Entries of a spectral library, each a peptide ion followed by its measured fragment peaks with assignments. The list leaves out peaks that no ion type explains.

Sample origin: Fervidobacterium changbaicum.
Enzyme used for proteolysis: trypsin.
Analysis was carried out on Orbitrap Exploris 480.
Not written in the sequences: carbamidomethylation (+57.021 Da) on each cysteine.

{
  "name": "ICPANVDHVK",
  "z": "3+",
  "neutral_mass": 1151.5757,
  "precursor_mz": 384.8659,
  "mzs": [129.10,130.09,133.04,147.11,246.13,246.18,274.12,365.23,383.24,440.24,498.27,597.34,694.35,782.41],
  "intensities": [100.0,33.5,31.2,49.6,22.4,15.3,23.2,10.3,20.7,40.5,27.6,16.3,10.1,46.3],
  "ion": ["y1-H2O","y1-NH3","immonium C(cam)","y1","a2","y2","b2","y3-H2O","y3","y8²⁺","y4","y5","y6-NH3","y7"]
}
P(correct): 0.99

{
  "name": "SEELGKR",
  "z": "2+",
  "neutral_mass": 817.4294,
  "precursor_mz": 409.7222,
  "mzs": [175.12,189.09,217.08,292.68,346.12,357.20,360.23,366.21,473.32,584.35,602.36],
  "intensities": [75.1,100.0,78.9,21.8,20.0,21.9,43.0,8.4,52.7,12.9,92.9],
  "ion": ["y1","a2","b2","y5-H2O²⁺","b3","y6-H2O²⁺","y3","y6²⁺","y4","y5-H2O","y5"]
}
P(correct): 0.98

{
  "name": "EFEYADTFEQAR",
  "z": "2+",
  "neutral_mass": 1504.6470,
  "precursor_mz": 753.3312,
  "mzs": [120.08,136.08,158.09,175.12,207.11,235.11,246.16,249.12,259.11,265.12,277.12,293.11,357.19,374.22,378.17,388.15,406.16,440.18,493.19,503.26,551.22,650.32,751.37,848.39,866.40,919.42,937.44,1100.50,1211.52,1229.54],
  "intensities": [23.4,67.9,3.6,20.3,6.1,4.5,6.5,79.6,37.1,9.7,35.7,7.2,4.1,14.9,3.4,25.8,17.2,2.8,2.4,14.6,4.4,26.8,55.8,8.3,80.0,7.7,100.0,71.6,7.8,34.2],
  "ion": ["immonium F","immonium Y","y1-NH3","y1","int. YA-CO","int. YA","y2","a2","b2-H2O","int. EY-CO","b2","int. EY","y3-NH3","y3","a3","b3-H2O","b3","int. FEY","int. DTFE","y4","b4-H2O","y5","y6","y7-H2O","y7","y8-H2O","y8","y9","y10-H2O","y10"]
}
P(correct): 0.99

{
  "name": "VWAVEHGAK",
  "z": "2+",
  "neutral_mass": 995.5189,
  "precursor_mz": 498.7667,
  "mzs": [129.10,130.09,147.11,159.09,258.16,275.17,286.16,412.23,437.21,440.72,449.23,541.27,640.34,711.38,897.46],
  "intensities": [57.8,15.4,27.6,37.3,35.3,15.8,21.5,22.2,11.4,21.9,15.3,11.7,24.2,100.0,25.8],
  "ion": ["y1-H2O","y1-NH3","y1","immonium W","a2","y3","b2","y4","int. AVEH","y8-NH3²⁺","y8²⁺","y5","y6","y7","y8"]
}
P(correct): 0.99

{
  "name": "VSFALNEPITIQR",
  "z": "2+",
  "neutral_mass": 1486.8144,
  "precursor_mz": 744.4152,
  "mzs": [120.08,159.11,169.10,175.12,185.13,187.11,191.12,207.11,216.10,219.11,228.13,235.11,244.09,286.15,303.18,306.14,316.17,334.18,357.18,377.22,405.21,416.26,419.23,490.30,500.28,517.31,518.30,630.39,710.42,727.44,761.39,838.48,856.48,952.51,953.50,970.53,1066.58,1083.61,1154.65,1301.72,1388.73],
  "intensities": [70.0,5.1,3.4,17.7,3.4,9.3,6.2,3.5,3.4,11.2,5.8,11.1,7.7,5.2,10.4,26.3,26.9,17.5,4.2,5.2,15.5,5.6,5.9,3.6,3.5,11.6,3.0,4.2,3.8,100.0,3.0,3.1,30.1,3.3,8.4,88.9,3.1,45.1,24.1,5.6,3.0],
  "ion": ["immonium F","a2","b2-H2O","y1","int. AL","b2","int. FA-CO","int. SF-CO","int. NE-CO","int. FA","int. LN","int. SF","int. NE","y2-NH3","y2","int. SFA","b3-H2O","b3","int. LNE","a4","b4","y3","int. SFAL","a5","b5-H2O","y4","b5","y5","y6-NH3","y6","b7","y7-H2O","y7","y8-H2O","b9-H2O","y8","y9-NH3","y9","y10","y11","y12"]
}
P(correct): 0.99

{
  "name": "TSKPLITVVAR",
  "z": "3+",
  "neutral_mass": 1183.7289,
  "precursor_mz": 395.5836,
  "mzs": [143.12,158.09,161.09,171.11,173.13,175.12,183.15,189.09,201.12,211.14,216.14,229.13,246.16,324.23,328.20,339.24,345.22,444.29,509.31,527.32,545.34,622.39,640.40,658.42,723.43,868.56],
  "intensities": [17.7,12.2,8.3,10.3,53.4,46.6,14.7,6.3,21.3,21.6,5.8,17.6,27.5,10.2,8.4,9.1,97.5,62.2,12.8,23.7,100.0,6.3,12.0,9.7,6.0,8.6],
  "ion": ["int. VA-CO","y1-NH3","a2","int. VA","int. TV-CO","y1","int. PL-CO","b2","int. TV","int. PL","int. SK","y2-NH3","y2","int. PLI","y3-NH3","int. KPL","y3","y4","b5-H2O","b5","y5","b6-H2O","b6","y6","b7-H2O","y8"]
}
P(correct): 0.99